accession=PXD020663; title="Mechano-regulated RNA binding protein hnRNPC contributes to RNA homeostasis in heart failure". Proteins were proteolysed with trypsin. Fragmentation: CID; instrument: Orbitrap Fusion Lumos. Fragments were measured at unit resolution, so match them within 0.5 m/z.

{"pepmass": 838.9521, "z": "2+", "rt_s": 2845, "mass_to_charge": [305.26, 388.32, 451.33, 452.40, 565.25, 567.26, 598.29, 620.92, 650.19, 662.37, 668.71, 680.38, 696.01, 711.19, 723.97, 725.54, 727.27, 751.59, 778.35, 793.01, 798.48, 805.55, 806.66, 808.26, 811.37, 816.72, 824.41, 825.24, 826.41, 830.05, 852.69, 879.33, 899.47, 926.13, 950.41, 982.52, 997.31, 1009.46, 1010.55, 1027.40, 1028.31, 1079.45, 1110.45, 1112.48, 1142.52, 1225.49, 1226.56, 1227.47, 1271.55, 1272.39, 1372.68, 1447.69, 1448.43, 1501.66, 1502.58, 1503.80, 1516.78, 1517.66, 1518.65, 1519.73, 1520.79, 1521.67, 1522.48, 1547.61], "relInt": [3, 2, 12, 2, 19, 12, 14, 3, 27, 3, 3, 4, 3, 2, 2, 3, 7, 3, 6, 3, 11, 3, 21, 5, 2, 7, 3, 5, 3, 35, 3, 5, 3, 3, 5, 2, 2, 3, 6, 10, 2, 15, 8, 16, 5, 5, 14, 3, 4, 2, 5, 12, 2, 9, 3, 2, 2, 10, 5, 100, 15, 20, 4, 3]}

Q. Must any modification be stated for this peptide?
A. Yes. The peptide carries the following: a TMTpro tag on the N-terminus and a TMTpro tag on K9.

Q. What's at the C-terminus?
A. K, that is, lysine.

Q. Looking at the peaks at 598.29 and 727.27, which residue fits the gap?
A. The step is 128.98; glutamate (E) has residue mass 129.04 and matches it.

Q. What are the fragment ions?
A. [(451.33, "y1 +K[TMTpro]"), (598.29, "y2 +F"), (727.27, "y3 +E"), (798.48, "y4 +A"), (899.47, "y5 +T"), (1027.40, "y6 +Q"), (1142.52, "y7 +D"), (1271.55, "y8 +E"), (650.19, "b3 +[TMTpro]-TED"), (778.35, "b4 +Q"), (879.33, "b5 +T"), (950.41, "b6 +A"), (1079.45, "b7 +E"), (1226.56, "b8 +F"), (1009.46, "y6-H2O"), (1010.55, "y6-NH3"), (830.05, "prec-H2O^2+"), (452.40, "y1 13C"), (1028.31, "y6 13C"), (1227.47, "b8 13C"), (1272.39, "y8 13C")]

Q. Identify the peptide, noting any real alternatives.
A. [TMTpro]-TEDQTAEFK[TMTpro] (secure, 99%)